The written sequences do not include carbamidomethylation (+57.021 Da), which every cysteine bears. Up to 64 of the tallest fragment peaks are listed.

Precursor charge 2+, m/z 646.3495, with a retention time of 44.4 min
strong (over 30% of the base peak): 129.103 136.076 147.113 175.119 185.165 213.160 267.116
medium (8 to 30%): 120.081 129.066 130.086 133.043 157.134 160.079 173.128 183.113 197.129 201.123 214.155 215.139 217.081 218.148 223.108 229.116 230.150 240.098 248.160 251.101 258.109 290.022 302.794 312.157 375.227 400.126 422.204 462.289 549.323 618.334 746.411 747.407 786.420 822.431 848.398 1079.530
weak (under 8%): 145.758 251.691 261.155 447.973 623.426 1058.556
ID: IVEQCISTITK (confidence 99%)
Elemental formula: C55H98N14O19S
Theoretical neutral mass: 1290.6853 Da
Precursor error: -0.7 ppm
Intensity explained: 39%
Cleavages seen: 6 of 10
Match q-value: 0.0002
From protein: Lipoprotein (PMI0854, B4ETC2)
Assigned peaks:
  129.10 y1-H2O
  130.09 y1-NH3
  133.04 immonium C(cam)
  147.11 y1
  185.17 a2
  213.16 b2
  230.15 y2-H2O
  248.16 y2
  462.29 y4
  549.32 y5
  822.43 y7
  1079.53 y9

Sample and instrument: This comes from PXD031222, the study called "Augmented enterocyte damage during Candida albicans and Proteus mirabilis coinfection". Species in the dataset: Candida albicans and Proteus mirabilis HI4320. Enzyme: trypsin. Data acquired on Q Exactive HF.